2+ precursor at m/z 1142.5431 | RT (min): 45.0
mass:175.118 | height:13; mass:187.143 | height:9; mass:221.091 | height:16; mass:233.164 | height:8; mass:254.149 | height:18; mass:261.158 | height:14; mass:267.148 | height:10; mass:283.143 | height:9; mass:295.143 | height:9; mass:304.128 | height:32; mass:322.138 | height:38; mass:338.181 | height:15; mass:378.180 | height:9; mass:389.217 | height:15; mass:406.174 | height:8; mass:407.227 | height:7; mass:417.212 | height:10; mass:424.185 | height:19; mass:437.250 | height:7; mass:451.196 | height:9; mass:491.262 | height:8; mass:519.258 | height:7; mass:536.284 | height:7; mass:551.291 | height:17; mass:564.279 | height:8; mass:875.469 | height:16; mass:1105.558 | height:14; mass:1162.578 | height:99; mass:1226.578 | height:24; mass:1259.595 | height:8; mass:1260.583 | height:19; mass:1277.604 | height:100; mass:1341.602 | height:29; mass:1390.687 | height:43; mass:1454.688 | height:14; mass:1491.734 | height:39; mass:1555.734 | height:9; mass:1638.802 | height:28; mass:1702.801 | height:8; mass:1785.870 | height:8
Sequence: YGTLFFTLN(deam)GTEM(ox)QLNVYR, probability 99%
PTMs: deamidation on N9 and oxidation on M13 | Formula: C104H154N24O32S | Calculated mass: 2283.0882 Da | Precursor error: -7.2 ppm | Matched intensity: 75% | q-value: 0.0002 | Protein: DUF1684 domain-containing protein (Fjoh_2774, A5FG78) | Protein positions: 96-114 | Species: Flavobacterium johnsoniae | Precursor neutral mass: 2283.072 Da
Fragment assignments: 175.12 [y1] | 338.18 [y2] | 437.25 [y3] | 551.29 [y4] | 1226.58 [y10] | 1341.60 [y11] | 1454.69 [y12] | 1555.73 [y13] | 1702.80 [y14] | 221.09 [b2] | 322.14 [b3] | 875.47 [y7-64] | 1105.56 [y9-64] | 1162.58 [y10-64] | 1277.60 [y11-64] | 1390.69 [y12-64] | 1491.73 [y13-64] | 1638.80 [y14-64] | 1785.87 [y15-64] | 304.13 [b3-18] | 417.21 [b4-18] | 564.28 [b5-18]

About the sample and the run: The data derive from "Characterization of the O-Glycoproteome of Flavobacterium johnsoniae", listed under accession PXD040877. The sample was obtained from Flavobacterium johnsoniae UW101. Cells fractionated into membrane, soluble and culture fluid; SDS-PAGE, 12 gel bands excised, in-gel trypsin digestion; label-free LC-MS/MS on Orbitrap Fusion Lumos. Recorded for this sample: strain: UW101; material: soluble fraction; extract: SDS-PAGE gel bands, trypsin digest. Cleavage enzyme: trypsin. The instrument in this experiment was Orbitrap Fusion Lumos.